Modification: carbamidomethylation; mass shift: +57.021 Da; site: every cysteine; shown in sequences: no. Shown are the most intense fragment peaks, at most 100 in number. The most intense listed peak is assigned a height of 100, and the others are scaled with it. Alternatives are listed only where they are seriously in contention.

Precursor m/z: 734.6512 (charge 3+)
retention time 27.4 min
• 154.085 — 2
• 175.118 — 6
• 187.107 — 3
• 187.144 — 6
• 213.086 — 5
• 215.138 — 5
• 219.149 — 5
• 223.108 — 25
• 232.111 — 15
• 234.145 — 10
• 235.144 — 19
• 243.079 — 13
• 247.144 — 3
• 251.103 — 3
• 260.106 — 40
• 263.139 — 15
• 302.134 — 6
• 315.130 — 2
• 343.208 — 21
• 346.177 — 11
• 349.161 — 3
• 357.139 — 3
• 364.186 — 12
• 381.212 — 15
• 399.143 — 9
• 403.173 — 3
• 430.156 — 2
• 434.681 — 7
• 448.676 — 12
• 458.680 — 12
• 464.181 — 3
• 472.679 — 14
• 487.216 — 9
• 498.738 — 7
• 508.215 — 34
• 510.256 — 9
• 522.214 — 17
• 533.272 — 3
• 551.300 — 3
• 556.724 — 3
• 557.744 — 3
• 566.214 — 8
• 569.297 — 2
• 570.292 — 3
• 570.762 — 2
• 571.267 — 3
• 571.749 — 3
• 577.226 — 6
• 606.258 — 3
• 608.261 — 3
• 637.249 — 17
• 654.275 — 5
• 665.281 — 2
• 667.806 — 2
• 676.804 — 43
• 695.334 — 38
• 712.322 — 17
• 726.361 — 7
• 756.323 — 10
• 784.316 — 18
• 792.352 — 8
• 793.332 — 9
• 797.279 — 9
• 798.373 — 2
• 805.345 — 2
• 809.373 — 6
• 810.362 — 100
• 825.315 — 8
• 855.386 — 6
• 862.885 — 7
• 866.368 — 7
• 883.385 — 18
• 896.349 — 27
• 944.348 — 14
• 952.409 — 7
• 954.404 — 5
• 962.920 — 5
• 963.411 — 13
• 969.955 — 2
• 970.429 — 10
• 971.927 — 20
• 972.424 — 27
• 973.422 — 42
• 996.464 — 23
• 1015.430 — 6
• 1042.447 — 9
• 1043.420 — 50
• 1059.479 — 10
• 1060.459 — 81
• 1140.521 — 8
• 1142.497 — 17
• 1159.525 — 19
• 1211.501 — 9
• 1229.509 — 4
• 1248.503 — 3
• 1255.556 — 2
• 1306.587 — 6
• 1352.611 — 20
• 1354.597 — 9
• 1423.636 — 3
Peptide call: VCPNHGCAFVSYN[Deamidated]GQEFSK
Assignment confidence: 99%
Monoisotopic mass: 2200.9306 Da
Precursor mass error: +0.5 ppm
Matched intensity: 59%
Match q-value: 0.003
Taxon: Nezara viridula
Neutral mass: 2200.932 Da
Stretches of unproven order: V1-C2, P3-N4, G14-Q15, S18-K19
Identified fragments:
187.107 int VS
219.149 int FV-CO
223.108 int SY-CO
232.111 a2
234.145 y2
247.144 int FV
251.103 int SY
260.106 b2
315.130 int GQE
349.161 int PNH
364.186 y3-NH3
381.212 y3
430.156 int N[Deamidated]GQE
448.676 b8++
464.181 int YN[Deamidated]GQ
487.216 y8++
510.256 y4
522.214 b9++
566.214 int PNHGC
571.267 y10-H2O++
571.749 b10++
606.258 b11-H2O++
608.261 b5
637.249 int PNHGCA
665.281 b6
695.334 y6
792.352 y7-H2O
793.332 y7-NH3
810.362 y7
825.315 b7
866.368 y15++
896.349 b8
962.920 y17-H2O++
963.411 y17-NH3++
971.927 y17++
972.424 y17++ isotope
973.422 y8
1042.447 y9-H2O
1043.420 b9
1060.459 y9
1142.497 b10
1159.525 y10
1211.501 b11-H2O
1229.509 b11
1306.587 y11

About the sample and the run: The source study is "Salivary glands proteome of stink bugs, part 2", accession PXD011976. Sample source (organism): Nezara viridula. Experimental condition: material: salivary glands; sex and stage: mature female; extract: soluble protein extract, trypsin digest. Digestion enzyme: trypsin. The experiment used Q Exactive Plus as its mass spectrometer.